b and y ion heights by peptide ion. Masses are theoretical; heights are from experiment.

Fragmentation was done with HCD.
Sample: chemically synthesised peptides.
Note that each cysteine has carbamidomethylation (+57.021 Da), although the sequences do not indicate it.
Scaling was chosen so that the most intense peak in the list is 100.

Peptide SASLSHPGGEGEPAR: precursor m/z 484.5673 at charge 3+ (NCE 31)
	159.076=32.1 = b2+
	172.108=3.2 = y3++
	175.119=5.3 = y1+
	246.108=4.1 = b3+
	246.156=0.8 = y2+
	343.209=18.7 = y3+
	369.182=1.0 = b8++
	435.209=17.9 = y9++
	472.251=0.9 = y4+
	503.739=10.0 = y10++
	529.273=10.5 = y5+
	547.255=13.4 = y11++
	583.283=0.8 = b6+
	603.797=8.0 = y12++
	647.313=54.5 = y13++
	658.315=1.8 = y6+
	682.831=5.6 = y14++
	715.337=5.2 = y7+
	737.358=0.9 = b8+
	772.358=13.1 = y8+
	869.411=100.0 = y9+
	1006.470=2.1 = y10+
	1093.502=2.4 = y11+

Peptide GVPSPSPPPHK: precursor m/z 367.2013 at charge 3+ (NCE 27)
	147.113=49.2 = y1+
	157.097=17.8 = b2+
	191.116=12.5 = y3++
	239.642=14.8 = y4++
	254.150=82.2 = b3+
	284.172=16.1 = y2+
	331.685=13.5 = y6++
	381.224=38.0 = y3+
	438.235=52.8 = b5+
	478.277=100.0 = y4+
	662.362=18.9 = y6+

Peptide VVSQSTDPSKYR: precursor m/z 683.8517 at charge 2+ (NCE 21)
	199.144=14.5 = b2+
	338.182=2.7 = y2+
	501.267=4.4 = b5+
	541.267=11.5 = y9++
	584.783=100.0 = y10++
	634.318=10.4 = y11++
	650.362=63.9 = y5+
	717.341=35.1 = b7+
	765.389=4.4 = y6+
	866.437=6.2 = y7+
	953.469=17.6 = y8+
	1168.559=17.0 = y10+

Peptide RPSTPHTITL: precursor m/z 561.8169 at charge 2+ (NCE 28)
	132.102=20.9 = y1+
	233.150=19.2 = y2+
	338.680=22.6 = b6++
	389.204=100.0 = b7++
	445.746=39.2 = b8++
	496.270=48.4 = b9++
	676.353=18.9 = b6+
	890.484=12.8 = b8+

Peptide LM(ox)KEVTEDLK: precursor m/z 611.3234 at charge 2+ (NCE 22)
	147.113=16.6 = y1+
	260.197=100.0 = y2+
	261.127=54.5 = b2+
	375.224=10.5 = y3+
	389.222=11.1 = b3+
	481.264=20.8 = y8++
	504.266=4.4 = y4+
	518.264=13.6 = b4+
	538.271=2.8 = b9++
	554.781=48.7 = y9++
	605.314=20.4 = y5+
	617.333=14.2 = b5+
	704.383=21.3 = y6+
	718.380=3.9 = b6+
	833.425=45.1 = y7+
	847.423=5.0 = b7+
	961.520=93.2 = y8+
	962.450=80.1 = b8+
	1075.534=14.2 = b9+

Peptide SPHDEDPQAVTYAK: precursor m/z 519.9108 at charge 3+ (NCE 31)
	147.113=13.9 = y1+
	185.092=4.0 = b2+
	218.150=22.9 = y2+
	291.168=1.3 = y5++
	322.151=6.8 = b3+
	341.127=15.8 = b6++
	381.213=19.6 = y3+
	389.654=23.8 = b7++
	437.178=5.7 = b4+
	439.243=33.2 = y8++
	453.683=21.8 = b8++
	482.261=54.9 = y4+
	489.202=10.6 = b9++
	566.221=9.7 = b5+
	581.329=52.9 = y5+
	652.366=100.0 = y6+
	681.247=99.0 = b6+
	778.300=7.3 = b7+
	780.425=12.8 = y7+
	906.359=8.1 = b8+
	977.396=8.1 = b9+